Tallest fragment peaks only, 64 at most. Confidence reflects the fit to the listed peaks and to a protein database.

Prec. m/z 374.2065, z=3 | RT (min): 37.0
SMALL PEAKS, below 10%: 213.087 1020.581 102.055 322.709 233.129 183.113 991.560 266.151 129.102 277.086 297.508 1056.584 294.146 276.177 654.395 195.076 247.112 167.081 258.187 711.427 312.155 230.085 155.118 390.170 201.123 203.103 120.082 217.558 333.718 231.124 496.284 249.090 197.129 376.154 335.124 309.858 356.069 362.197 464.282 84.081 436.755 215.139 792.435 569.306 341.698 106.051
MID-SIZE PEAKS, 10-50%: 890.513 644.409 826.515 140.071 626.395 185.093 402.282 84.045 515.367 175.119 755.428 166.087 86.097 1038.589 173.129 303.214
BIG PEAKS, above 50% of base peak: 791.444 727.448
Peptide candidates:
1) ETVM[Oxidation]EIVKR - strong
2) TIDM[Oxidation]ELVKR - very weak
More than one peptide fits the precursor and some of the fragments.
Modifications: oxidation on M4
Theoretical neutral mass: 1119.5958 Da
Intensity explained: 73%
Protein match: F-box/LRR-repeat protein 17 (FBXL17, Q9UF56)
Position in protein: 556-564
Species: Homo sapiens
Assignments (top candidate):
y6: 791.444
y6-CH4SO: 727.448
y7: 890.513
y5: 644.409
y7-CH4SO: 826.515
y5-H2O: 626.395
y3: 402.282
imm. E-H2O: 84.045
y4: 515.367
y1: 175.119
imm. L/I: 86.097
internal TV-CO: 173.129
y2: 303.214
b2-H2O: 213.087
a1: 102.055
y5^2: 322.709
internal TV-H2O: 183.113
y8: 991.560
internal M[Oxidation]E: 277.086
y7^3: 297.508
internal VM[Oxidation]: 247.112
y4^2: 258.187
b3-H2O: 312.155
internal M[Oxidation]EI: 390.170
internal TV: 201.123
a2: 203.103
y8^2: 496.284
internal M[Oxidation]E-CO: 249.090
internal VM[Oxidation]E: 376.154
y8-CH4SO^2: 464.282
imm. K-NH3: 84.081
y7-H2O^2: 436.755

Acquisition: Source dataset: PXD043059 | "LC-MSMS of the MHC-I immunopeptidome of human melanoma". Source species: Homo sapiens. Sample conditions: extract: MHC class I immunoprecipitated peptides. These are peptides measured without any protease digest. Note that the instrument was orbitrap.